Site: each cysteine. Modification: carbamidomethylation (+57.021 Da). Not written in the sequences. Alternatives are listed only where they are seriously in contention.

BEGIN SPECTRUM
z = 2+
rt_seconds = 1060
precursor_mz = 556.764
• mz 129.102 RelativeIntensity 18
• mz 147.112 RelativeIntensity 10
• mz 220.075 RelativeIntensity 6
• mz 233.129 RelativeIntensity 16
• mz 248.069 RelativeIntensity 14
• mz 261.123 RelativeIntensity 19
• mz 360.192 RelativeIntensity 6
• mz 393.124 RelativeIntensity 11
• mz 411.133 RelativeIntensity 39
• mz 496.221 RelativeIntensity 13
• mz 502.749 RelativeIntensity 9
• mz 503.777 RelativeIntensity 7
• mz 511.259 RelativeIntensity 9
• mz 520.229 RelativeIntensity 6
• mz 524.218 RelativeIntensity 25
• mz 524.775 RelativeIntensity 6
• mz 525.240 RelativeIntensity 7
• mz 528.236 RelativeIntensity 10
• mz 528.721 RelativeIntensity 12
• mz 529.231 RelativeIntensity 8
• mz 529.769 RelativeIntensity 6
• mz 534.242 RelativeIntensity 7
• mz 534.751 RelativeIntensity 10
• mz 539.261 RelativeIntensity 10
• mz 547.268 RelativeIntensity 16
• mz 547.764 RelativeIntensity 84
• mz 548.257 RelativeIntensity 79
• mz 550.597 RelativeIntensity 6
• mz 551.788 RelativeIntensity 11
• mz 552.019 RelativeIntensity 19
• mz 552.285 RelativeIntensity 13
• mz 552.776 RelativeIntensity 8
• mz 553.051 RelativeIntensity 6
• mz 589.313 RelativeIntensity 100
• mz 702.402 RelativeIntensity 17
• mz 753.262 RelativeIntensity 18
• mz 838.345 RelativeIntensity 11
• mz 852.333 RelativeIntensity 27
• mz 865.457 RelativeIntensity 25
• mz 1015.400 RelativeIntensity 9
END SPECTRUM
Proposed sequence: CSYIPKCGK
Confidence in the match: 0.95
Mods: only the fixed ones
Molecular formula: C47H77N13O14S2
Theoretical neutral mass: 1111.5154 Da
Intensity explained: 60%
Observed mass: 1111.513 Da
Order not fixed by the main ion series: C1-S2, P5-G8
Peak assignments: y1-H2O (129.102); y1 (147.112); a2 (220.075); b2 (248.069); b3-H2O (393.124); b3 (411.133); a4 (496.221); b4 (524.218); p-H2O 2+ (547.764); p-NH3 2+ (548.257); y5 (589.313); y6 (702.402); y7 (865.457)

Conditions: Recorded for this sample: run type: standard. The fragments were produced by HCD. Sample: chemically synthesised peptides.